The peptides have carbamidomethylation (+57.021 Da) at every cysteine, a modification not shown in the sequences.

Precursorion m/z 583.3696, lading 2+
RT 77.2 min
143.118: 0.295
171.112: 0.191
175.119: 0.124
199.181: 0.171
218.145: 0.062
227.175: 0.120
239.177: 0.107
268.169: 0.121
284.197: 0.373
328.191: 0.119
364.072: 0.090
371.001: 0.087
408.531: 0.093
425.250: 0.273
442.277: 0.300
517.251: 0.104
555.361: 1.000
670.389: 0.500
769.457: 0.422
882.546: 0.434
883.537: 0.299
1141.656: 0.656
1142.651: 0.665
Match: GLILVDLPGLR
Estimated probability: 99%
Chemical formula: C54H96N14O14; Calculated monoisotopic mass: 1164.7230 Da; Explained intensity: 64%; Bond coverage: 7 of 10; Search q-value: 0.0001; Protein: Nuclear GTPase SLIP-GC (MMYC01_207271, A0A175VZF8); Organism: Madurella mycetomatis
What each peak is: 143.12 [a2+]; 171.11 [b2+]; 175.12 [y1+]; 199.18 [internal LI-CO]; 227.18 [internal LI]; 284.20 [b3+]; 425.25 [y4-NH3+]; 442.28 [y4+]; 555.36 [y5+]; 670.39 [y6+]; 769.46 [y7+]; 882.55 [y8+]

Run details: Sample from Madurella mycetomatis. Sample details: strain: MM55; material: mycelia; treatment: iron limitation; time: 7 days; medium: iron-deplete yeast nitrogen base with glucose and glutamine, pH 6.5; extract: SDS lysate, FASP tryptic digest. The protein sample was treated with trypsin for digestion. Fragmentation was carried out by HCD, with Q Exactive as the instrument.